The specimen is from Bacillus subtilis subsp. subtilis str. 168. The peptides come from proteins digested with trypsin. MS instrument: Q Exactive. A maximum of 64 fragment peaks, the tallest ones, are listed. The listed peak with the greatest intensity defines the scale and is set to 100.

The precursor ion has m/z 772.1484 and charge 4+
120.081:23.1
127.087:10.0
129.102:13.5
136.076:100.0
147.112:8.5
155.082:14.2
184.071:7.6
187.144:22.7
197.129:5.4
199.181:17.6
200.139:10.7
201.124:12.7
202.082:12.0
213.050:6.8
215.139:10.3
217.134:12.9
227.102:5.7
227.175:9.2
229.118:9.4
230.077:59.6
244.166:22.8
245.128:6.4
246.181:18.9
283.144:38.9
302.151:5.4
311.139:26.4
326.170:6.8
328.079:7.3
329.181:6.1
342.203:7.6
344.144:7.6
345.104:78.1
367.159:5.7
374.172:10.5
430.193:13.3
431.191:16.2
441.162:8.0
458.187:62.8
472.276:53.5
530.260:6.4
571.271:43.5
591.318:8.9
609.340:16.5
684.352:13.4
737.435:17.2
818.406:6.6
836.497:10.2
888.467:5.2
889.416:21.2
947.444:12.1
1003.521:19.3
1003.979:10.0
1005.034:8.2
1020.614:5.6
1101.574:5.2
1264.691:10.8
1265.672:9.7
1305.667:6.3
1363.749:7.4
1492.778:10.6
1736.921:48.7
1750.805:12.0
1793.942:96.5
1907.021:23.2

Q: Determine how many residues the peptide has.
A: The peptide is 28 residues long.

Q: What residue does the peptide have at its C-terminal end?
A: K, that is, lysine.

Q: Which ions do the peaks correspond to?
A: y1 147.112 | y2 246.181 | y4 472.276 | y5 609.340 | y6 737.435 | y7 836.497 | y9 1020.614 | y11 1264.691 | y12 1363.749 | y15 1736.921 | y16 1793.942 | y17 1907.021 | b2 230.077 | b3 345.104 | b4 458.187 | b5 571.271 | b6 684.352 | y1-H2O 129.102 | y5-H2O 591.318 | y16-H2O^2 888.467 | b2-NH3 213.050 | b3-NH3 328.079 | b4-NH3 441.162 | a2 202.082 | a4 430.193 | int(GP-CO) 127.087 | int(GP) 155.082 | int(TI-CO) 187.144 | int(TI-H2O) 197.129 | int(II-CO) 199.181 | int(IS) 201.124 | int(TI) 215.139 | int(PF-CO) 217.134 | int(PE) 227.102 | int(II) 227.175 | int(DI) 229.118 | int(PF) 245.128 | int(GPF) 302.151 | int(PEV) 326.170 | int(DII) 342.203 | int(DDI) 344.144 | int(PFE) 374.172 | int(GPFE) 431.191 | Imm-F 120.081 | Imm-Y 136.076

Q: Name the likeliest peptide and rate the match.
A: NDDIIISSGYTIGPFEVEDALVKHPEVK
Confidence: 99%